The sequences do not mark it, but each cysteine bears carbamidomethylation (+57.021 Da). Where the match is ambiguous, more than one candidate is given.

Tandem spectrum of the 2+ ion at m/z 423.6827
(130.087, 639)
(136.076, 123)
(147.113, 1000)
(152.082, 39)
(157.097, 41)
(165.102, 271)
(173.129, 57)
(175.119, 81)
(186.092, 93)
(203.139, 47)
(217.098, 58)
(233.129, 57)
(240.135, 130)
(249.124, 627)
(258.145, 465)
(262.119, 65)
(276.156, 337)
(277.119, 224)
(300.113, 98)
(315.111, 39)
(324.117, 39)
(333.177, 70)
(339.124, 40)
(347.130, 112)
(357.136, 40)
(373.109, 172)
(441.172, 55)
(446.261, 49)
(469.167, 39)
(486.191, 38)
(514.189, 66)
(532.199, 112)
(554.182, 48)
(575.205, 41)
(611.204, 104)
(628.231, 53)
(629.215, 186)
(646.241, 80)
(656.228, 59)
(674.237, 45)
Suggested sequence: FNDLGEK plus an aluminium ion in place of three protons (+23.958 Da), site not determined
Confidence: strong, 90%
From protein: Albumin (ALB, P35747); Position in protein: 35-41; Organism: Equus caballus; Precursor neutral mass: 845.351 Da
Peak annotations: y1-NH3+ at 130.087; y1+ at 147.113; y2-H2O+ at 258.145; b2+ at 262.119; y2+ at 276.156; y3+ at 333.177; a3+ at 373.109; y4+ at 446.261; a4+ at 486.191; b4+ at 514.189; b5-NH3+ at 554.182

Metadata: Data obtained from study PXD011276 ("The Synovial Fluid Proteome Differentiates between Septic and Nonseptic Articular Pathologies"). Organism: Equus caballus. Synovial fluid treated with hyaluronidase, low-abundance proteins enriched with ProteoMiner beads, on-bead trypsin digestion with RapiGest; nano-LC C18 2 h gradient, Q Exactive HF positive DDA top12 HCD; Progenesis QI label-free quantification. Recorded for this sample: material: synovial fluid; health: osteochondrosis; extract: ProteoMiner low-abundance protein enrichment, on-bead tryptic digest. Protein cleavage by trypsin.